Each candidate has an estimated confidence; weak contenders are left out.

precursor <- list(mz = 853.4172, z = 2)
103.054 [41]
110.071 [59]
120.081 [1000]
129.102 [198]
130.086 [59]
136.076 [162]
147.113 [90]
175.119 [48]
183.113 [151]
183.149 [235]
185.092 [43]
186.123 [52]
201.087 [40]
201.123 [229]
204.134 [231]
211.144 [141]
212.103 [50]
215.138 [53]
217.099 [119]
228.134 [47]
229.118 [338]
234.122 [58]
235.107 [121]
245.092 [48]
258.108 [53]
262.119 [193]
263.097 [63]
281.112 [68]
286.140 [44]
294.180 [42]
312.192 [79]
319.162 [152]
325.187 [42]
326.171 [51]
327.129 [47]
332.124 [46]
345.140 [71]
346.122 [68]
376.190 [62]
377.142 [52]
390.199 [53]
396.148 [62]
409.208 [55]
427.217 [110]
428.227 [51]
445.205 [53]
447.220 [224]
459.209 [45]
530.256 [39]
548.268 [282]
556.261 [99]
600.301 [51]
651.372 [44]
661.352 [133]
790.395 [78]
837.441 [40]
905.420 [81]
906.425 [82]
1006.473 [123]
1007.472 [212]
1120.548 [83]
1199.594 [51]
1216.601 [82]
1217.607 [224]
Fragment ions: 147.113 y(1), 204.134 y(2), 319.162 y(3), 390.199 y(4), 447.220 y(5), 548.268 y(6), 661.352 y(7), 790.395 y(8), 905.420 y(9), 1006.473 y(10), 1216.601 y(12), 229.118 b(2), 376.190 b(3), 129.102 y(1)-H2O, 130.086 y(1)-NH3, 186.123 y(2)-H2O, 530.256 y(6)-H2O, 201.123 a(2), 183.149 internal PL-CO, 211.144 internal PL, 212.103 internal NP, 215.138 internal LT, 234.122 internal FN-CO, 262.119 internal FN, 294.180 internal PLT-H2O, 312.192 internal PLT, 325.187 internal NPL, 345.140 internal TGAD, 346.122 internal TDE, 427.217 internal PLTD, 459.209 internal LTDE, 556.261 internal PLTDE, 120.081 immonium F, 906.425 y(9) isotope
Peptide call: LDFNPLTDELTGADGK
Probability correct: 99%
PTMs: none | Share of listed intensity explained: 69% | Backbone bonds with an ion: 13 of 15 | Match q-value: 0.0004 | From protein: Aconitate hydratase, mitochondrial (mAcon1, Q9VIE8) | Protein positions: 513-528 | Protein's organism: Drosophila melanogaster | Neutral mass: 1704.820 Da | Order not shown by the fragments: L1-D2, P5-L6

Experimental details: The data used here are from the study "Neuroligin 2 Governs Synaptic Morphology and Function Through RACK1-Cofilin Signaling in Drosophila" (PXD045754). Biological source: Drosophila melanogaster. Recorded for this sample: extract: affinity pull-down. Proteolytic enzyme: trypsin. How were the spectra acquired? On Q Exactive, using HCD.